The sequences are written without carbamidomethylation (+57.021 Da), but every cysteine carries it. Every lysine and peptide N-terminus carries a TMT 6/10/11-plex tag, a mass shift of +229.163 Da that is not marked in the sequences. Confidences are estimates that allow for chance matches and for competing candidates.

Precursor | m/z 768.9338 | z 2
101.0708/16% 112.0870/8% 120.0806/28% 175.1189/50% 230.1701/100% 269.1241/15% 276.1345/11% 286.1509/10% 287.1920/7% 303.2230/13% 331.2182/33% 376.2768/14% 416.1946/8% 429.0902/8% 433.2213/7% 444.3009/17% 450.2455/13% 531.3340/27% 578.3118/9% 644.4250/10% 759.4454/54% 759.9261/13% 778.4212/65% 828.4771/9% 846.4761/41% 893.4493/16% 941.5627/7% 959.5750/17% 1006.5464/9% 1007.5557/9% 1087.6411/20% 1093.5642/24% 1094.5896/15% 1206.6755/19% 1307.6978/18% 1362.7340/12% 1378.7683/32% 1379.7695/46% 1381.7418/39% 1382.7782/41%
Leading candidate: TLSIDSIQFQR
Match confidence: near certain, 99%
Close rivals: none
Mods: only the fixed ones | Molecular formula: C65[13C]4H114N17[15N]O21 | Theoretical neutral mass: 1535.8510 Da | Error: +1.3 ppm | Explained intensity: 64% | Cleavages seen: 9 of 10 | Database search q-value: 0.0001 | From protein: Carnitine O-palmitoyltransferase 2, mitochondrial (Cpt2, P18886)
What each peak is: 230.1701 (cleaved tag), 778.4212 (y6), 759.4454 (b5), 175.1189 (y1), 846.4761 (b6), 331.2182 (b1), 120.0806 (immonium F), 531.3340 (b3), 1093.5642 (y9), 444.3009 (b2), 101.0708 (immonium Q), 893.4493 (y7), 303.2230 (a1), 450.2455 (y3), 759.9261 (p-H2O(2+)), 1362.7340 (b10), 276.1345 (internal QF), 644.4250 (b4), 286.1509 (y2-NH3), 828.4771 (b6-H2O), 578.3118 (y4), 112.0870 (immonium R-NH3), 433.2213 (y3-NH3)

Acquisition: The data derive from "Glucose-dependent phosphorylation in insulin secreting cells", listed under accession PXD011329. The sample is from Rattus norvegicus. Recorded for this sample: strain: INS-1E; material: cell lysate; medium: Krebs-Ringer bicarbonate HEPES buffer; multiplexed conditions: high glucose 16.7 mM and low glucose 2.5 mM at 5, 30 and 60 min. Proteolysis was carried out with trypsin. MS/MS acquired on LTQ Orbitrap Elite.